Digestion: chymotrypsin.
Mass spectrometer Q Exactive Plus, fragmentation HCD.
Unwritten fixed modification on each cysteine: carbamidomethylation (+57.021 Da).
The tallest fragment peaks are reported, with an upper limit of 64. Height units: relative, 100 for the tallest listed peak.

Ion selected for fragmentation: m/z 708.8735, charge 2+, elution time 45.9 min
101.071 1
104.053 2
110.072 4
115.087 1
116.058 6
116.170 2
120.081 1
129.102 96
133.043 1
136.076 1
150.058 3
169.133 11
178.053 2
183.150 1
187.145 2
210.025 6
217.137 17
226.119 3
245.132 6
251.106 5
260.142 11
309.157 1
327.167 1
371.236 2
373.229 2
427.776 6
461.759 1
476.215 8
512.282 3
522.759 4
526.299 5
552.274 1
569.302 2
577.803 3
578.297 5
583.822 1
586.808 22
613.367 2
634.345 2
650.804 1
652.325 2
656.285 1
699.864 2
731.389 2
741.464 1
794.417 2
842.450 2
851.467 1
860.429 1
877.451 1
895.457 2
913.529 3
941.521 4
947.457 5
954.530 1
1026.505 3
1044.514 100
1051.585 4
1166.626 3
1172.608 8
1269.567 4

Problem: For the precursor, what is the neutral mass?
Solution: Applying (m/z − 1.00728) × 2 yields 1415.732 Da.

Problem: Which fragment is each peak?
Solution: y1 +M = 150.058 | y2 +T = 251.106 | y5 +PGA = 476.215 | y7 +RV = 731.389 | y8 +E = 860.429 | y9 +S = 947.457 | y10 +P = 1044.514 | y10++ = 522.759 | y11 +K = 1172.608 | y11++ = 586.808 | y12++ +M = 652.325 | b2 +LM = 245.132 | b3 +K = 373.229 | b7 = 842.450 | b8 +V = 941.521 | b11 +PGA = 1166.626 | b11++ = 583.822 | b12++ +T = 634.345 | y10-H2O = 1026.505 | y11-H2O++ = 577.803 | y11-NH3++ = 578.297 | a2 = 217.137 | a8 = 913.529 | precursor-H2O++ = 699.864 | int PGA = 226.119 | int MK = 260.142 | int PGAT = 327.167 | int PSERV = 569.302 | immonium M = 104.053

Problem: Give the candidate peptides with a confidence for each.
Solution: LMKPSERVPGATM
Confidence in the match: 0.99

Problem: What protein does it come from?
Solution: Methylmalonate-semialdehyde/malonate-semialdehyde dehydrogenase [acylating], mitochondrial (ALDH6A1, Q02252), residues 207 to 219.

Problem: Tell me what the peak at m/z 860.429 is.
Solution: The identity of the m/z 860.429 peak is y8: the last 8 residues (ERVPGATM), charge 1+.